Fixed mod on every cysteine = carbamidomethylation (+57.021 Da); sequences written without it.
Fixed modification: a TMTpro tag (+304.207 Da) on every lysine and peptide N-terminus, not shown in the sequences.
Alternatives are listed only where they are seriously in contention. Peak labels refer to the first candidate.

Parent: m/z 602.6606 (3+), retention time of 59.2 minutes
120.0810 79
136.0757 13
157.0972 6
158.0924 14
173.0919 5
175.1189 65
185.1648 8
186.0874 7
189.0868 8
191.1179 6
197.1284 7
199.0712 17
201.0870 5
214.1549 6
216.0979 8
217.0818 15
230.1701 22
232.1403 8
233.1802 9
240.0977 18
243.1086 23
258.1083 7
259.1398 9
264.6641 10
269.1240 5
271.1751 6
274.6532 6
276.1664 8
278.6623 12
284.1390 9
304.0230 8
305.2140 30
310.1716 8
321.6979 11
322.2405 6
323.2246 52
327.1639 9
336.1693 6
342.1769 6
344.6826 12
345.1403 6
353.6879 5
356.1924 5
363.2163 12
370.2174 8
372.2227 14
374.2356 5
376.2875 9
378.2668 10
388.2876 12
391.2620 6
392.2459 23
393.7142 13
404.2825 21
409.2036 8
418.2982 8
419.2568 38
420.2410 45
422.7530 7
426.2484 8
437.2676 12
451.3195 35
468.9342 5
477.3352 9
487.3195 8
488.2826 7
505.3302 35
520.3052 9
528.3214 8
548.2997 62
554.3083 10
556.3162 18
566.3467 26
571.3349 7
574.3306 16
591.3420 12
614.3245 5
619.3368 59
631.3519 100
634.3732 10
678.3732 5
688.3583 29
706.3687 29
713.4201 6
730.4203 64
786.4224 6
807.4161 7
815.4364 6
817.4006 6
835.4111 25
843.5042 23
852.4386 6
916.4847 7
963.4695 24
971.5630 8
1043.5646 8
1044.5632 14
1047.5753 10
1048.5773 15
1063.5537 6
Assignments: 157.0972: internal VG | 158.0924: y_1-NH3 | 175.1189: y_1 | 186.0874: internal GQ | 189.0868: internal SE-CO | 199.0712: internal SE-H2O | 217.0818: internal SE | 240.0977: internal EQ-H2O | 243.1086: internal GGQ | 258.1083: internal EQ | 259.1398: y_2-NH3 | 276.1664: y_2 | 278.6623: y_5-H2O 2+ | 305.2140: tag ion | 342.1769: internal VGGQ | 345.1403: internal SEQ | 356.1924: internal GGQL | 372.2227: y_3-NH3 | 392.2459: a_1 | 420.2410: b_1 | 520.3052: a_2 | 548.2997: b_2 | 556.3162: y_5-H2O | 574.3306: y_5 | 591.3420: a_3 | 614.3245: y_6-NH3 | 619.3368: b_3 | 631.3519: y_6 | 678.3732: a_4 | 688.3583: b_4-H2O | 706.3687: b_4 | 730.4203: y_7 | 807.4161: a_5 | 817.4006: b_5-H2O | 835.4111: b_5 | 843.5042: y_8 | 963.4695: b_6 | 971.5630: y_9
Proposed sequence: DQASEQLVGGQLTR [confident, 99%]
Error: -0.2 ppm | Intensity explained: 53% | Bond coverage: 11 of 13 | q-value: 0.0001 | Residues the ladder does not order: G10-L12

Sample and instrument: The sample comes from Rattus norvegicus. Conditions of this sample: strain: Wistar (RjHan:WI), male; material: liver; fraction: 2. Peptides were generated by digestion with trypsin. The peptide ions were fragmented by HCD; the mass spectrometer was Q Exactive HF.